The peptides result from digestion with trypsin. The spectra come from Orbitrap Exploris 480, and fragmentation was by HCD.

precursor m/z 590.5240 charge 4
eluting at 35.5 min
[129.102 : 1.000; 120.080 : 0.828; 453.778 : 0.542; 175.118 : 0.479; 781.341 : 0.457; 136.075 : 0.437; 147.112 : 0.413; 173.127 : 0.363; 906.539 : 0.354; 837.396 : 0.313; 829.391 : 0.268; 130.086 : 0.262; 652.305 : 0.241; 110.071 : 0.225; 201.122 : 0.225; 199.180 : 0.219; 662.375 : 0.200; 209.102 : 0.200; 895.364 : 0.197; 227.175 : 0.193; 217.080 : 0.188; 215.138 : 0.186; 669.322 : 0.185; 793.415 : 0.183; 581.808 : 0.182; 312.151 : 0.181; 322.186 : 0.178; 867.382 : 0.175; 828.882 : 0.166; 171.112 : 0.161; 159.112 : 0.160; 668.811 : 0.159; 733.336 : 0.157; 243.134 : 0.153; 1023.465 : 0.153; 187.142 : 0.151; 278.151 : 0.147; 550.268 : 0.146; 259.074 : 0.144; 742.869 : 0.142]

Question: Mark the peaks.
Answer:
147.112	y1 +K
278.151	y2 +M
895.364	y7
733.336	y12 2+
209.102	b2 +AH
322.186	b3 +L
652.305	b6 +SEN
781.341	b7 +E
1023.465	b9 +LE
668.811	b12 2+ +ALE
129.102	y1-H2O
130.086	y1-NH3
110.071	imm. H

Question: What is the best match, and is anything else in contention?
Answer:
- AHLSENELEALEKNDMEQMK (confidence 0.99)

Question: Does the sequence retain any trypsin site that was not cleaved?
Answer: No cut occurred after K13, so the count is 1.

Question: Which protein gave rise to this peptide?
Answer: RNA-binding protein 10 (RBM10, P98175), residues 794 to 813.